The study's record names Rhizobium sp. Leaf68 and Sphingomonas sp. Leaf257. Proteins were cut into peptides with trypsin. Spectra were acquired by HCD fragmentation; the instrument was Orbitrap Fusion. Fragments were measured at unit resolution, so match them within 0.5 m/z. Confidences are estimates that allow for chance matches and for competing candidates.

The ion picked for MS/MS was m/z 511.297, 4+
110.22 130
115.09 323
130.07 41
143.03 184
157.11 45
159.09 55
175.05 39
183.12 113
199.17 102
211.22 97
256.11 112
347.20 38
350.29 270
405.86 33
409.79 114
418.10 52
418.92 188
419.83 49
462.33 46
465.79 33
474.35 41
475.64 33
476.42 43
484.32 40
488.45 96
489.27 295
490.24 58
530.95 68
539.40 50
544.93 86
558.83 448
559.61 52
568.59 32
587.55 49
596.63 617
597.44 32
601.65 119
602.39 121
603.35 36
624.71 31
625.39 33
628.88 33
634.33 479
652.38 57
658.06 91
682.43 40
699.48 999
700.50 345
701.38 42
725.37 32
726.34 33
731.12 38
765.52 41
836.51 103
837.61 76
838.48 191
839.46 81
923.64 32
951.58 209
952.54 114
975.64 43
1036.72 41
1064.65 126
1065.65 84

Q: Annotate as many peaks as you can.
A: 175.05 (y1 +R) | 347.20 (y3 +AT) | 489.27 (y5 +AA) | 602.39 (y6 +I) | 699.48 (y7 +P) | 350.29 (y7^2+) | 836.51 (y8 +H) | 418.92 (y8^2+) | 731.12 (y13^2+) | 558.83 (y15^3+ +GR) | 596.63 (y16^3+ +I) | 634.33 (y17^3+ +L) | 658.06 (y18^3+ +A) | 143.03 (b2 +AA) | 256.11 (b3 +L) | 157.11 (y1-H2O) | 115.09 (a2) | 110.22 (imm H) | 159.09 (imm W) | 490.24 (y5 iso1) | 603.35 (y6 iso1) | 700.50 (y7 iso1)

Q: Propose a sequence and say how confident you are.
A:
1) AALIGRPDLWIHPIAAATR [0.99]